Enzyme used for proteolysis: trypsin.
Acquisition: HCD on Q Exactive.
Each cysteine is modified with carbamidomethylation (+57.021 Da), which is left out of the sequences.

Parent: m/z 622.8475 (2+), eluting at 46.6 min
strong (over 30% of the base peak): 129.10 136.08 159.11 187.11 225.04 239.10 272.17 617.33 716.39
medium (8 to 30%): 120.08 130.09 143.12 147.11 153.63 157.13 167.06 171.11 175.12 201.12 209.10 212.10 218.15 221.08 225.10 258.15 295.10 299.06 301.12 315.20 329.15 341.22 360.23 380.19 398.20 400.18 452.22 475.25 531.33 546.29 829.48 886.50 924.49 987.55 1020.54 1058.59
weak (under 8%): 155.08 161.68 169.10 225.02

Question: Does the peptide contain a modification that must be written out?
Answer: No.

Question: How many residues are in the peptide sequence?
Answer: Residues: 14.

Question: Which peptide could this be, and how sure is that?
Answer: SVATGIVAADAAAK
Probability: 0.99

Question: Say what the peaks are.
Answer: 129.10: y1-H2O, 130.09: y1-NH3, 143.12: int(VA-CO), 147.11: y1, 159.11: a2, 169.10: b2-H2O, 171.11: int(VA), 187.11: b2, 201.12: y2-NH3, 218.15: y2, 258.15: b3, 329.15: int(AADA), 341.22: int(GIVA), 360.23: y4, 398.20: b5-H2O, 475.25: y5, 546.29: y6, 617.33: y7, 716.39: y8, 829.48: y9, 886.50: y10, 987.55: y11, 1058.59: y12

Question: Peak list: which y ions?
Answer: y1, y2, y4, y5, y6, y7, y8, y9, y10, y11 and y12.

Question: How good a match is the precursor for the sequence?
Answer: From the calculated m/z, 622.8459, an error of +2.6 ppm follows.

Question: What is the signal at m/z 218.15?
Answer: The peak at m/z 218.15 is y2: the last 2 residues (AK), charge 1+.

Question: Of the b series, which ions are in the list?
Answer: b2 and b3.